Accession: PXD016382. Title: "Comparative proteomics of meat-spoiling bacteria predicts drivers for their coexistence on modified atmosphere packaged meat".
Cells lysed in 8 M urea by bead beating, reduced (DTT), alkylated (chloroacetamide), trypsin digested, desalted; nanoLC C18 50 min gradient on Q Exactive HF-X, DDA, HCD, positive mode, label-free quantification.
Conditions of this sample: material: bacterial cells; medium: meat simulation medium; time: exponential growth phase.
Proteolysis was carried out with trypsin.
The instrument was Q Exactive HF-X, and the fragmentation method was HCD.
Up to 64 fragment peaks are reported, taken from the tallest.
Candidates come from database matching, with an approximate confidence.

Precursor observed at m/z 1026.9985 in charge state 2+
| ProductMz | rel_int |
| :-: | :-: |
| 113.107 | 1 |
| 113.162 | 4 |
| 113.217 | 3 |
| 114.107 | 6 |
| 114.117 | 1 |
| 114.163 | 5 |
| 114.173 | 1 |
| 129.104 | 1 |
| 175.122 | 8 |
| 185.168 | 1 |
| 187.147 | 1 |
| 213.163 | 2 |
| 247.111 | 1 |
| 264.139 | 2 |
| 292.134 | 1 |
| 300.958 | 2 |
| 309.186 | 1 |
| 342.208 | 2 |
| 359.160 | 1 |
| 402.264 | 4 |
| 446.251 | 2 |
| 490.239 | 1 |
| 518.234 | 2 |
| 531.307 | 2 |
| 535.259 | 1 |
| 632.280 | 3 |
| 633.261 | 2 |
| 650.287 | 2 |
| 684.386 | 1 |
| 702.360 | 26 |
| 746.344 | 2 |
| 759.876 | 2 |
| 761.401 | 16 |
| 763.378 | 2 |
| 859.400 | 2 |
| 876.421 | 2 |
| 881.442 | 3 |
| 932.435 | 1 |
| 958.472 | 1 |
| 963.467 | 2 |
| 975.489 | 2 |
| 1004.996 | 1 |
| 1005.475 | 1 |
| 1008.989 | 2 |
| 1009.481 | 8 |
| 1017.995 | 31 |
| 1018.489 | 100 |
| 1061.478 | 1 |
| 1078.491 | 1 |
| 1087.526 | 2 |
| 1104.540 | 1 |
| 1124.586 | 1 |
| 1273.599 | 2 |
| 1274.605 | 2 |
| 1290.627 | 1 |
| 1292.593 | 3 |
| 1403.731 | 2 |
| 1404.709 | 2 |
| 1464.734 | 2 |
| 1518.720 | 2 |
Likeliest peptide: QYSGVDLWEVDTEEARR
Confidence in the match: very strong, 99%
Modifications: none
Calculated mass: 2051.9548 Da
Bonds covered: 11 of 16
Matched peaks: 1018.489 [prec-NH3²⁺] | 1017.995 [prec-H2O²⁺] | 702.360 [y11²⁺] | 761.401 [y6] | 175.122 [y1] | 402.264 [y3] | 1292.593 [b11] | 881.442 [y15²⁺] | 632.280 [b6-H2O] | 633.261 [b6-NH3] | 531.307 [y4] | 1403.731 [y11] | 876.421 [y7] | 975.489 [y8] | 1087.526 [y9-NH3] | 1274.605 [b11-H2O] | 746.344 [b7-NH3] | 859.400 [y7-NH3] | 650.287 [b6] | 264.139 [a2] | 1273.599 [y10-NH3] | 1518.720 [y12] | 763.378 [b7] | 518.234 [b5-NH3] | 759.876 [y12²⁺] | 1078.491 [b9] | 292.134 [b2] | 932.435 [b8-NH3] | 1104.540 [y9] | 958.472 [y8-NH3] | 359.160 [internal SGVD] | 535.259 [b5] | 1061.478 [b9-NH3] | 1290.627 [y10]